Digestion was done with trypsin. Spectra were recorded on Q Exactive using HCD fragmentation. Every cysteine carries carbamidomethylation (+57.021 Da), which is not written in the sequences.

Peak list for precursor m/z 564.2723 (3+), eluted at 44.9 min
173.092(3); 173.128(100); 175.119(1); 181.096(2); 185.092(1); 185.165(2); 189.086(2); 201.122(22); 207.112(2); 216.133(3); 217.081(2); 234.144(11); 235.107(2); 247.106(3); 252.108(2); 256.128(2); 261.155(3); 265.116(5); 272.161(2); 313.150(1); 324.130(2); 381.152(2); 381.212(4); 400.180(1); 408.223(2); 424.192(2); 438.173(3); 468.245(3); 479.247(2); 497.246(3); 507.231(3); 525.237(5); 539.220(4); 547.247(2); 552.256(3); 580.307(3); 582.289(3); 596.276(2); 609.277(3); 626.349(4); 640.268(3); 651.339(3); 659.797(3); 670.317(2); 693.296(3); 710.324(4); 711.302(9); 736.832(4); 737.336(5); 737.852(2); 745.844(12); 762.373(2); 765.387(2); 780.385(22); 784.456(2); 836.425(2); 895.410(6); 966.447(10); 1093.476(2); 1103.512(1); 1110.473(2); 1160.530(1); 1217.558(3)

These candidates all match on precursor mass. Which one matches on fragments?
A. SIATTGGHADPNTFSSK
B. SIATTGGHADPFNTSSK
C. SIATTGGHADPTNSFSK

SIATTGGHADPTNSFSK, option C. Counting the matched b and y ions gives 15 for A, 14 for B and 17 for C.

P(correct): 0.99
What each peak is: [(173.092, "internal-AT"), (173.128, "a2"), (201.122, "b2"), (207.112, "internal-SF-CO"), (216.133, "y2-H2O"), (234.144, "y2"), (235.107, "internal-SF"), (252.108, "internal-GGH"), (272.161, "b3"), (313.150, "internal-PTN"), (324.130, "internal-HAD"), (381.152, "internal-GHAD"), (381.212, "y3"), (400.180, "internal-PTNS"), (468.245, "y4"), (547.247, "internal-PTNSF"), (552.256, "y10^2"), (582.289, "y5"), (609.277, "y12^2"), (659.797, "y13^2"), (710.324, "y14^2"), (736.832, "y15-H2O^2"), (737.336, "y15-NH3^2"), (745.844, "y15^2"), (762.373, "y7-H2O"), (780.385, "y7"), (895.410, "y8"), (966.447, "y9"), (1103.512, "y10"), (1160.530, "y11"), (1217.558, "y12")]